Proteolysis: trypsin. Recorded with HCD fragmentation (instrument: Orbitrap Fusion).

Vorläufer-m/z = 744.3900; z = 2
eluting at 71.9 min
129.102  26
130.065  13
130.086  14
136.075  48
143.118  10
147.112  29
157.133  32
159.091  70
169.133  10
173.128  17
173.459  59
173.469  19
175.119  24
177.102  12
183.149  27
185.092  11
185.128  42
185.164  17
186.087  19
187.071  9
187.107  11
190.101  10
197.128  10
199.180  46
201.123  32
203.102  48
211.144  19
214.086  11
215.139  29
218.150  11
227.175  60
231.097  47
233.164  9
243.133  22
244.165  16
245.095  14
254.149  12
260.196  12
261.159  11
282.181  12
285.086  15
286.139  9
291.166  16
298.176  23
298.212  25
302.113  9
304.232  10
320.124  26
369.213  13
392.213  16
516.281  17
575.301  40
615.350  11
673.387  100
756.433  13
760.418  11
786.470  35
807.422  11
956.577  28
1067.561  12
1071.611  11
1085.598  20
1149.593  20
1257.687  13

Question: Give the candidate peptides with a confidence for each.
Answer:
1) TEWDGLLPALTSGK 99%

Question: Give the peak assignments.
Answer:
147.112: y1
291.166: y3
392.213: y4
673.387: y7
786.470: y8
956.577: y10
1071.611: y11
1257.687: y12
231.097: b2
129.102: y1-H2O
130.086: y1-NH3
187.107: y2-NH3
203.102: a2
282.181: int(LPA)
286.139: int(DGL)
159.091: imm W

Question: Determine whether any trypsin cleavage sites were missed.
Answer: Count: 0.

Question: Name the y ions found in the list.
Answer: y1, y3, y4, y7, y8, y10, y11 and y12.

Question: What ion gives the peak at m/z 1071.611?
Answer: The signal at m/z 1071.611 corresponds to y11, namely the last 11 residues (DGLLPALTSGK), charge 1+.

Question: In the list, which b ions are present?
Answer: b2.